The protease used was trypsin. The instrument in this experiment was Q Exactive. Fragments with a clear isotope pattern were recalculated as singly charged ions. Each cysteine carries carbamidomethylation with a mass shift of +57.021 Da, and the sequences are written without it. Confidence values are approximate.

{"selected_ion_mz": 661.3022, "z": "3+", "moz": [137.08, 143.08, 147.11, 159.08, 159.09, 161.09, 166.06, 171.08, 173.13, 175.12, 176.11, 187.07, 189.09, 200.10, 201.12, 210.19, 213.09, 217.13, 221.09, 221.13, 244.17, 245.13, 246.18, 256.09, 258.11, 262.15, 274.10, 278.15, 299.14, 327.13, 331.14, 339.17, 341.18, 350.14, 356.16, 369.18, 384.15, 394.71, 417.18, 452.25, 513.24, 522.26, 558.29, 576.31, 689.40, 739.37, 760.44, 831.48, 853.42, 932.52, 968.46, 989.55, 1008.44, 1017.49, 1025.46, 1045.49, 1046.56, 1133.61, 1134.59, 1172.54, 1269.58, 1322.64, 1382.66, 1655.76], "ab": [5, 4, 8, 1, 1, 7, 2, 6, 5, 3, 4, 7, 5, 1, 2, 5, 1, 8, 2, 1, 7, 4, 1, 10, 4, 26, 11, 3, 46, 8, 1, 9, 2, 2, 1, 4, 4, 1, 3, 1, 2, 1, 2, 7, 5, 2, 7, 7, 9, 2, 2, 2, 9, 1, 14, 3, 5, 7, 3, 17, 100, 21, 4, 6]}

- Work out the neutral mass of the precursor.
  Neutral mass = 3 × (m/z − 1.00728) = 1980.885 Da.

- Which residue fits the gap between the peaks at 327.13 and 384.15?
  A gap of 57.02 fits glycine (G), residue mass 57.02.

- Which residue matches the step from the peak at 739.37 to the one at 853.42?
  Gap: 114.05 | Match: asparagine (N) | Residue mass: 114.04

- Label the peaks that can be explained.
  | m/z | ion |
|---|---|
| 175.12 | y1 |
| 262.15 | y2 |
| 739.37 | y6 |
| 853.42 | y7 |
| 1025.46 | y9 |
| 513.24 | y9^2+ |
| 1172.54 | y10 |
| 1269.58 | y11 |
| 1382.66 | y12 |
| 1655.76 | y15 |
| 327.13 | b2 |
| 384.15 | b3 |
| 245.13 | y2-17 |
| 1008.44 | y9-17 |
| 299.14 | a2 |
| 356.16 | a3 |
| 159.08 | GE-28 internal |
| 173.13 | SL-28 internal |
| 187.07 | GE internal |
| 201.12 | SL internal |
| 221.09 | YG internal |
| 256.09 | GES-18 internal |
| 274.10 | GES internal |
| 350.14 | YGE internal |
| 417.18 | PFGD internal |

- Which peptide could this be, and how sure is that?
  YYGESLPFGDNSFKDSR
Confidence: 99%

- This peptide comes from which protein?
  Lysosomal Pro-X carboxypeptidase (PRCP, P42785), residues 124 to 140.

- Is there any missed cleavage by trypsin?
  The number of missed sites is 1: after K14.

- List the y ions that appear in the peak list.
  y1, y2, y6, y7, y9, y10, y11, y12 and y15.